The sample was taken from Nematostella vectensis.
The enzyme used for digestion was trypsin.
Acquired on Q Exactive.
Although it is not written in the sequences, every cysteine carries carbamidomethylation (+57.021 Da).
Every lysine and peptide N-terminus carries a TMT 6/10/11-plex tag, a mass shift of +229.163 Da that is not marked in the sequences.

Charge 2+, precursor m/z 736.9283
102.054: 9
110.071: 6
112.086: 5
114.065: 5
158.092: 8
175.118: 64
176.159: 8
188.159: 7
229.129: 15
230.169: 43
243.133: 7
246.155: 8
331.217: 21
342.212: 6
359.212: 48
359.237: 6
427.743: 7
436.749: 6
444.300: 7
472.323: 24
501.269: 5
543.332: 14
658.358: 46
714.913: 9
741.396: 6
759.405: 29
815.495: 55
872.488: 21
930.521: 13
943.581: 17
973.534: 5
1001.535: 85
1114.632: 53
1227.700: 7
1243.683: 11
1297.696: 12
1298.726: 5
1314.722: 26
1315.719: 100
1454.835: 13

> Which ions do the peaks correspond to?
Imm-E 102.054
Imm-R-NH3 112.086
y1-NH3+ 158.092
y1+ 175.118
y2-NH3+ 229.129
tag ion 230.169
int(LE) 243.133
y2+ 246.155
a1+ 331.217
y3-NH3+ 342.212
b1+ 359.212
y3+ 359.237
a2+ 444.300
y4+ 472.323
b3+ 543.332
b4+ 658.358
b5-H2O+ 741.396
b5+ 759.405
y7+ 815.495
b6+ 872.488
y8+ 930.521
a7+ 973.534
b7+ 1001.535
b9+ 1227.700
b10+ 1298.726

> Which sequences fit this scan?
ELADTLEIIAR [firm]